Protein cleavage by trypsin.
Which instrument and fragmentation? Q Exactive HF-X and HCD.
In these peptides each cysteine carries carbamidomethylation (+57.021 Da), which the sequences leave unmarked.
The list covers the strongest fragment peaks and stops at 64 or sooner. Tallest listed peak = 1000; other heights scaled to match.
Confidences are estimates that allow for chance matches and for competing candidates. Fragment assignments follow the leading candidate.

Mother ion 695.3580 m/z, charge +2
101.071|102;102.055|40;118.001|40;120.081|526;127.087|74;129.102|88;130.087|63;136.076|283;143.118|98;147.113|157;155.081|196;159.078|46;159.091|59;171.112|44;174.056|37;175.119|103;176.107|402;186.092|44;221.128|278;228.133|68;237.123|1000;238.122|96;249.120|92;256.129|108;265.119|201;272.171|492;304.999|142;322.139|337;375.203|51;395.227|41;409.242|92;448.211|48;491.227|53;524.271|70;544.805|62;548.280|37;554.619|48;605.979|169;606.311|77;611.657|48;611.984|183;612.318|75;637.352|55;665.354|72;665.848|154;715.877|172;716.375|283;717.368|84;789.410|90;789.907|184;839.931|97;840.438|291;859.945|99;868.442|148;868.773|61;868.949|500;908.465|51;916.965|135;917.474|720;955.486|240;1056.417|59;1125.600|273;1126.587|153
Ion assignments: y1+ +K at 147.113, y3+ +YV at 409.242, y4+ +D at 524.271, y5+ +L at 637.352, y8+ +NFG at 955.486, y10+ +GI at 1125.600, b2+ +TY at 265.119, b3+ +G at 322.139, y1-H2O+ at 129.102, y1-NH3+ at 130.087, a2+ at 237.123, int INF at 375.203, imm. F at 120.081, imm. Y at 136.076
Sequence: TYGINFGLDYVK
Certainty: 99%
Chemical formula: C66H96N14O19; Theoretical neutral mass: 1388.6976 Da; Share of listed intensity explained: 34%; Measured neutral mass: 1388.701 Da; Order not shown by the fragments: T1-Y2, N5-G7, Y10-V11